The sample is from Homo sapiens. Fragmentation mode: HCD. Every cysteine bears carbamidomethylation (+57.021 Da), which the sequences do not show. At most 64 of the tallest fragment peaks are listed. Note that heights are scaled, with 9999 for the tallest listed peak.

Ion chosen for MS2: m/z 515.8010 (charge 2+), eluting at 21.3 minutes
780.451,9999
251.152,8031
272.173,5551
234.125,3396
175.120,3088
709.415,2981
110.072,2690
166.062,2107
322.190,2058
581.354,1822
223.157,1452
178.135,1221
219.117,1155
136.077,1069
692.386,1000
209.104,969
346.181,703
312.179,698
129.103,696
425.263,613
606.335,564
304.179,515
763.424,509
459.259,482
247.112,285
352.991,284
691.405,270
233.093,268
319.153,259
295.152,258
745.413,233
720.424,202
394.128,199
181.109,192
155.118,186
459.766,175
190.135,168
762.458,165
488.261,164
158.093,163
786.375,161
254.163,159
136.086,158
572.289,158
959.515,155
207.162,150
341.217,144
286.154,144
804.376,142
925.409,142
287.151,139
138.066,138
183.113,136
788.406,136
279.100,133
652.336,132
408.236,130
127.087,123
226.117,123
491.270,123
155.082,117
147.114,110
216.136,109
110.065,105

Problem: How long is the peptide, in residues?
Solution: It contains 9 residues.

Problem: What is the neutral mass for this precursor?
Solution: By the relation M = (m/z − 1.00728) × 2, M is 1029.587 Da.

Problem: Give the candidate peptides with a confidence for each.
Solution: LHAQGVIHR, near certain

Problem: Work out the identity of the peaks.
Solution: y1 +R (175.120), y2 +H (312.179), y3 +I (425.263), y5 +GV (581.354), y6 +Q (709.415), y7 +A (780.451), y8 2+ +H (459.259), b2 +LH (251.152), b3 +A (322.190), b6 +QGV (606.335), y1-NH3 (158.093), y2-NH3 (295.152), y3-NH3 (408.236), y6-NH3 (692.386), y7-NH3 (763.424), b3-H2O (304.179), a2 (223.157), int(HA-CO) (181.109), int(HA) (209.104), imm(H) (110.072)

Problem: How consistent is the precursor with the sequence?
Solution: Referenced to the computed m/z of 515.7989, the error is +4.1 ppm.